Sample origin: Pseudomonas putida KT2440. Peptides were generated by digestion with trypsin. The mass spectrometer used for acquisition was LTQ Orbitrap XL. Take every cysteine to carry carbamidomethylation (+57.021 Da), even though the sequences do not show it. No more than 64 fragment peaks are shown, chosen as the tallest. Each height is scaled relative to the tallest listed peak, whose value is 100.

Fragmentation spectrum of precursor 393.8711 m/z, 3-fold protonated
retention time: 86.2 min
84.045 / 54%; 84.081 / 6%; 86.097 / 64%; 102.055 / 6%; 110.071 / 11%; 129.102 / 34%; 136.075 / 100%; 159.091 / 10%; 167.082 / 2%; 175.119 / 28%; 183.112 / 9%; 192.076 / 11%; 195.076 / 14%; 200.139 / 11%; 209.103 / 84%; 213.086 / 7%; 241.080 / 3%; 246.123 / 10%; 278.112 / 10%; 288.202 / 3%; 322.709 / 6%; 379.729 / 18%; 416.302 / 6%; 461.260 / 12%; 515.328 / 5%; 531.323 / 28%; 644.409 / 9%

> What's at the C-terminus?
Residue: arginine (R).

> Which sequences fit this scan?
#1 EEYNIDKLR - almost certain

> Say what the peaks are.
84.045,Imm-E-H2O
84.081,Imm-K-NH3
86.097,Imm-L/I
102.055,a1+
136.075,Imm-Y
175.119,y1+
200.139,y3-NH3++
241.080,b2-H2O+
278.112,int(YN)
288.202,y2+
322.709,y5++
379.729,y6++
416.302,y3+
461.260,y7++
531.323,y4+
644.409,y5+

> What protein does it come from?
DNA gyrase subunit B (gyrB, P13364), residues 483 to 491; number of other genes with the same peptide: 1.